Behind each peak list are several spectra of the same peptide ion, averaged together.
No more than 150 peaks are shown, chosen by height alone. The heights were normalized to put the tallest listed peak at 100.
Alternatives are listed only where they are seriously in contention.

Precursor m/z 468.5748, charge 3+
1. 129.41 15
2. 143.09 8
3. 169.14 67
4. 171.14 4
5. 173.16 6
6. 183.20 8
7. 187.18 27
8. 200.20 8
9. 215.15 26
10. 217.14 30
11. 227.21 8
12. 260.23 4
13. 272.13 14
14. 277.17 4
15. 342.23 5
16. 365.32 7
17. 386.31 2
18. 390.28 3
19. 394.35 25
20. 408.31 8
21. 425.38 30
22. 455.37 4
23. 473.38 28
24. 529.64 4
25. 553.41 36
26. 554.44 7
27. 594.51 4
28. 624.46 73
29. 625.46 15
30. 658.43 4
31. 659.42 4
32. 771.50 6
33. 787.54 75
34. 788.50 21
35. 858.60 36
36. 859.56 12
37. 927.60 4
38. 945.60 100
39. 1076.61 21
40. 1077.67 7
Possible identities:
1) VDLMSAYAQHLR [99%]
PTMs: none | Explained intensity: 72% | Order not shown by the fragments: V1-D2, H10-R12
What each peak is: 187.18 a2; 215.15 b2; 277.17 y4++; 394.35 y6++; 408.31 y3-NH3; 425.38 y3; 473.38 y8++; 553.41 y4; 554.44 y4 isotope; 624.46 y5; 625.46 y5 isotope; 787.54 y6; 788.50 y6 isotope; 858.60 y7; 859.56 y7 isotope; 927.60 y8-H2O; 945.60 y8; 1076.61 y9; 1077.67 y9 isotope

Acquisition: Organism of origin: Zea mays. Ion dissociation was performed by HCD. Low-resolution MS/MS; allow 0.5 m/z on fragment masses.